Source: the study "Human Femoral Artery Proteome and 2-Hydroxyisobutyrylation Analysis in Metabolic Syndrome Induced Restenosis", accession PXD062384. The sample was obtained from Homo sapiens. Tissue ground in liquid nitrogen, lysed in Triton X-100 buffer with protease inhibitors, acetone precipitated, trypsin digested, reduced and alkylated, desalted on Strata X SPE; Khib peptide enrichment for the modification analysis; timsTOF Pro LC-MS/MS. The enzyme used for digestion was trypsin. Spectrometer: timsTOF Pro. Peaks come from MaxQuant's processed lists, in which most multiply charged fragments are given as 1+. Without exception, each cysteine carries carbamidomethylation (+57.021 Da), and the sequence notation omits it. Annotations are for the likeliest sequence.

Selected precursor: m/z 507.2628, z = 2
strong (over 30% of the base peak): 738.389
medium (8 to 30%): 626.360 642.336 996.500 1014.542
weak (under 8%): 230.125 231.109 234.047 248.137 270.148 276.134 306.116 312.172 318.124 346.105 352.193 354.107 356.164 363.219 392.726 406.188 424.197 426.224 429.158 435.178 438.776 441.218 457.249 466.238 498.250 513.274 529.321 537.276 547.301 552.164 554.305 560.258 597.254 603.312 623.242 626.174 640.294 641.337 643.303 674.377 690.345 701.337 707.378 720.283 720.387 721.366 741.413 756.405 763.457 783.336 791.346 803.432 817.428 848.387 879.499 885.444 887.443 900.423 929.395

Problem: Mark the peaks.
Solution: 441.218 = y3 +EHR; 554.305 = y4 +L; 641.337 = y5 +S; 738.389 = y6 +P; 276.134 = b2 +QF; 424.197 = y3-NH3; 537.276 = y4-NH3; 720.387 = y6-H2O; 721.366 = y6-NH3; 356.164 = b3-NH3; 248.137 = a2; 498.250 = prec-H2O^2+

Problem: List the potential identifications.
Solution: QFPSLEHR
Posterior probability: 0.99

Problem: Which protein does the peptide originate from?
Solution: Coagulation factor XI (F11, P03951), residues 155 to 162.

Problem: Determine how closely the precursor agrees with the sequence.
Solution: The expected m/z is 507.2618, making the error +2.0 ppm.

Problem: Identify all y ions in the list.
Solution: y3, y4, y5 and y6.